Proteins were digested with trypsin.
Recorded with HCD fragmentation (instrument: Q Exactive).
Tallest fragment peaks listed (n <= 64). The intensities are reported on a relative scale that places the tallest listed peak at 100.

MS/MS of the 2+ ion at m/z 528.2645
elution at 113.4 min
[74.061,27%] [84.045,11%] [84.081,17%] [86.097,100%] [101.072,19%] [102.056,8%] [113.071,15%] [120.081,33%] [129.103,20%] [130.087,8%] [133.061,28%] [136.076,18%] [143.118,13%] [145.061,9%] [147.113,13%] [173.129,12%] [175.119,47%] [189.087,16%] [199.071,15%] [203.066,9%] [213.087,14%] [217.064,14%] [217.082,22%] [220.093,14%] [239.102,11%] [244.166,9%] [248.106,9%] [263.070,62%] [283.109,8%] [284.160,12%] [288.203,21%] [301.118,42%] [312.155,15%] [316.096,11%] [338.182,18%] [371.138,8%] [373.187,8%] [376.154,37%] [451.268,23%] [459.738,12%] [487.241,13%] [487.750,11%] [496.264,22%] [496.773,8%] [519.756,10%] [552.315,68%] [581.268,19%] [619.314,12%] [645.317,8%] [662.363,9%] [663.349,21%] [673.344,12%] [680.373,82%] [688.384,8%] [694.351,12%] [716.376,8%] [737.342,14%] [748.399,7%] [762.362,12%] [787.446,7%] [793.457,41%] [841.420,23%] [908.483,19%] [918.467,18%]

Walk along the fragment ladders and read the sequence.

The 2+ precursor ion, m/z 528.2645, has neutral mass 1054.514 Da.

The y series is read from the C-terminus and starts from water plus a proton (19.018):
y1 175.119: +156.101 = R
y2 288.203: +113.084 = L/I
y3 451.268: +163.065 = Y
y4 552.315: +101.047 = T
y5 680.373: +128.058 = Q
y6 793.457: +113.084 = L/I
y7 908.483: +115.026 = D
Whole peptide (MH+) minus the last y ion: 147.04 = M(+15.99)

Reading from the N-terminal end, the b series starts at a proton (1.007):
b2 263.070: +262.063 = maybe D + M(+15.99), or M + M; order not shown
b3 376.154: +113.084 = L/I

The spectrum matches M(ox)DLQTYIR, whose calculated mass is 1054.512 Da. The mass differences alone cannot distinguish L from I.

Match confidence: 0.99
Assignments:
immonium T 74.061
immonium Q-NH3 84.045
immonium L/I 86.097
immonium Q 101.072
immonium Y 136.076
y1 175.119
b2-CH4SO 199.071
b2 263.070
y2 288.203
b3-CH4SO 312.155
b3 376.154
y3 451.268
prec-CH4SO++ 496.264
prec-NH3++ 519.756
y4 552.315
y5-H2O 662.363
y5-NH3 663.349
y5 680.373
y6 793.457
y7 908.483